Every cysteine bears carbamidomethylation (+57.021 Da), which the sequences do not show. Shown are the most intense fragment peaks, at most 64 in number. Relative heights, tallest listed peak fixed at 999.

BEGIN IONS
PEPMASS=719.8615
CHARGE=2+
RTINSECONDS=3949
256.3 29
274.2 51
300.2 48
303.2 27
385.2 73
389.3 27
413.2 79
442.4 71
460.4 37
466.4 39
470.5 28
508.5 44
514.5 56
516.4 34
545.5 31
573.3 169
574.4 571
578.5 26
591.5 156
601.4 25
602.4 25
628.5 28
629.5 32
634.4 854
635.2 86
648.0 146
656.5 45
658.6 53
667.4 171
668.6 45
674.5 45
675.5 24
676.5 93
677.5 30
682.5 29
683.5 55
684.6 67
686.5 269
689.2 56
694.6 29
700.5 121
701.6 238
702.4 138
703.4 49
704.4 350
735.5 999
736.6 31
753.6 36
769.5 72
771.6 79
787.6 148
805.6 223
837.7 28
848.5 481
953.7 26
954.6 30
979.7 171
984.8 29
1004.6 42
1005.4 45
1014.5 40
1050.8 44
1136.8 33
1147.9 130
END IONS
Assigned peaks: 303.2 (y2 +QR); 466.4 (y3 +Y); 634.4 (y5 +PA); 735.5 (y6 +T); 848.5 (y7 +I); 979.7 (y8 +M); 1147.9 (y10 +PA); 574.4 (y10(2+)); 648.0 (y11(2+) +F); 389.3 (b4); 460.4 (b5 +A); 591.5 (b6 +M); 704.4 (b7 +I); 805.6 (b8 +T); 1136.8 (b11 +PAY); 274.2 (b3-18); 442.4 (b5-18); 573.3 (b6-18); 686.5 (b7-18); 787.6 (b8-18); 676.5 (a7); 635.2 (y5 M+1); 736.6 (y6 M+1)
Plausible peptides:
1) GSFPAMITPAYQR	almost certain, 99%
PTMs: none; Chemical formula: C65H99N17O18S; Monoisotopic mass: 1437.7075 Da; Precursor mass error: +0.7 ppm; Explained intensity: 70%; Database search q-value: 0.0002; Protein: Nebulin-related-anchoring protein (Nrap, Q80XB4); Location: 166-178; Residues the ladder does not order: G1-S2, P9-A10, Q12-R13

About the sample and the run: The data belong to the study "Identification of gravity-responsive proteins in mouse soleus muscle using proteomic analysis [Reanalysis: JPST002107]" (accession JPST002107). The analysed material came from Mus musculus. Enzyme: trypsin. Instrument: LTQ Orbitrap Elite (fragmentation by CID). Expect fragment mass errors of up to 0.5 m/z.